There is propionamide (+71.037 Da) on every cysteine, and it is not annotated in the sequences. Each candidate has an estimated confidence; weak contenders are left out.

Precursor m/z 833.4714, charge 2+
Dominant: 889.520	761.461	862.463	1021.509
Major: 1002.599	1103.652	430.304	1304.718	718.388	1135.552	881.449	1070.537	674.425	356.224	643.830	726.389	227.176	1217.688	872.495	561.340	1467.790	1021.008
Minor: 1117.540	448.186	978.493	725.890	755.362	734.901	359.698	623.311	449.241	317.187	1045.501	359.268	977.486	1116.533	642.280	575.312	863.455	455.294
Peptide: VVYSNTIQSIMAIVK
Probability: 0.99
Formula: C75H128N18O22S; Precursor error: +6.7 ppm; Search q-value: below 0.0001; Source protein: Guanine nucleotide-binding protein G(i) subunit alpha-2 (GNAI2, P04899); Position in protein: 72-86; Taxon: Homo sapiens; Observed mass: 1664.928 Da; Stretches of unproven order: I13-K15
Fragment assignments: 359.27 y3; 430.30 y4; 561.34 y5; 674.43 y6; 761.46 y7; 889.52 y8; 1002.60 y9; 1103.65 y10; 1217.69 y11; 1304.72 y12; 1467.79 y13; 449.24 b4; 872.50 y8-NH3; 725.89 y13-NH3++; 726.39 y13-NH3++ iso1

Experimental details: Organism: Homo sapiens. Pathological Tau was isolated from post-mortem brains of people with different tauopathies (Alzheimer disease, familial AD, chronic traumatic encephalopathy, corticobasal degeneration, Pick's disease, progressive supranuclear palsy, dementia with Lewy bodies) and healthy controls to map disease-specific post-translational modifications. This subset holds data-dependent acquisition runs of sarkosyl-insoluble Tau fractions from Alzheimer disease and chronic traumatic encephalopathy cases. Proteins were cut into peptides with trypsin. Note that the instrument was timsTOF Pro.